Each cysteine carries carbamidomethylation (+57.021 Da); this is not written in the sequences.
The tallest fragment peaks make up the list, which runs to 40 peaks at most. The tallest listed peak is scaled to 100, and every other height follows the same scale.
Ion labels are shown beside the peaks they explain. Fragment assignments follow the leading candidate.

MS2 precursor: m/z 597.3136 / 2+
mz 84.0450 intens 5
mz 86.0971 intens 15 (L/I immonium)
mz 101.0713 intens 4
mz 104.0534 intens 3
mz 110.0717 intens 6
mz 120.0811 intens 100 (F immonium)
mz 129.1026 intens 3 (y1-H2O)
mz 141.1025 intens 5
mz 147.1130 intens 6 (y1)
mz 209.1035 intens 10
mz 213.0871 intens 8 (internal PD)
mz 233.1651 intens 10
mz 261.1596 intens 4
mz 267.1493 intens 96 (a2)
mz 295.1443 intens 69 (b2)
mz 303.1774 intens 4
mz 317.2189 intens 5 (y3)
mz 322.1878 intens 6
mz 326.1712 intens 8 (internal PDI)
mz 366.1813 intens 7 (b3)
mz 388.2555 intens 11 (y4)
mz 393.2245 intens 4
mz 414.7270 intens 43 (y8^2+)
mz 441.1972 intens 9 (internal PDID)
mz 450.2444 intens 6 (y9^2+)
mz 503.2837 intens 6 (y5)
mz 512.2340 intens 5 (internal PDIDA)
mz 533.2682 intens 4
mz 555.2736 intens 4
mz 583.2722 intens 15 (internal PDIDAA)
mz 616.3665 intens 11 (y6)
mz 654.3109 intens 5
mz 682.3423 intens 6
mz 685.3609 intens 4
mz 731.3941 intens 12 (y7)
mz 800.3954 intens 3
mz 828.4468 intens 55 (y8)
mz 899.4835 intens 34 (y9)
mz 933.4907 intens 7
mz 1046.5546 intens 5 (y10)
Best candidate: FFAPDIDAAVK
How sure: very high
Mods: none; Elemental formula: C57H84N12O16; Calculated mass: 1192.6128 Da; Bond coverage: 9 of 10; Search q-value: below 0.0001; Organism: Photorhabdus laumondii; Order not shown by the fragments: A9-V10

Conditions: The sample derives from Photorhabdus laumondii. Digestion enzyme: trypsin. Instrument | Q Exactive.